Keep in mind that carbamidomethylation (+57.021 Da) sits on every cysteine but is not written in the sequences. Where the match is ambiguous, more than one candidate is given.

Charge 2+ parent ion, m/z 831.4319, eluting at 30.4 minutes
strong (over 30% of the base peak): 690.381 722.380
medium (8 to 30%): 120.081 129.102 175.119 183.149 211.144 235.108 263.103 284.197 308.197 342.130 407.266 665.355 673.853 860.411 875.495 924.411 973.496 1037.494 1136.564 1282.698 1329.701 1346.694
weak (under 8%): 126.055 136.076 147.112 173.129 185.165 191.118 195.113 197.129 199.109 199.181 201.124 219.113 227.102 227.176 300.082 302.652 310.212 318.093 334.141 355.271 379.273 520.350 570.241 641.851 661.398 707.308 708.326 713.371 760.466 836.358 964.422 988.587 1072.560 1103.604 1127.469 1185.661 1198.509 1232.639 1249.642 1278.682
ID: FAPPLVISEEEM[Oxidation]KR
Conf.: 99%
Modified residues: oxidation on M12
Elemental formula: C74H120N18O23S
Precursor error: -0.1 ppm
Intensity explained: 57%
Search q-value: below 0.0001
Organism: Echinococcus multilocularis
Observed mass: 1660.849 Da
Residues the ladder does not order: F1-A2, S8-K13
Ions assigned: immonium F = 120.08, y1 = 175.12, a2 = 191.12, b2 = 219.11, int. PPL = 308.20, int. PLV = 310.21, int. PPLV = 407.27, int. PPLVI = 520.35, y11-CH4SO 2+ = 641.85, y11 2+ = 673.85, y12-CH4SO 2+ = 690.38, y12-H2O 2+ = 713.37, y12 2+ = 722.38, y7-CH4SO = 860.41, y7 = 924.41, y8-CH4SO = 973.50, y8 = 1037.49, y9-CH4SO = 1072.56, y9 = 1136.56, y10 = 1249.64, y11-CH4SO = 1282.70, y11 = 1346.69

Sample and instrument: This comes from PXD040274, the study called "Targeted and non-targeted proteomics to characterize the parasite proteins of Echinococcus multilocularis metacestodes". The sample derives from Echinococcus multilocularis. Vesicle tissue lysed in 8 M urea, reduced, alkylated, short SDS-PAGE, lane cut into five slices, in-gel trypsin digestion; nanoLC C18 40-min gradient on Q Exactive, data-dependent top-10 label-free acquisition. The sample: material: metacestode vesicle tissue; method: nanoLC C18, Q Exactive, data-dependent label-free. Enzyme: trypsin. Tandem mass spectra were obtained by HCD.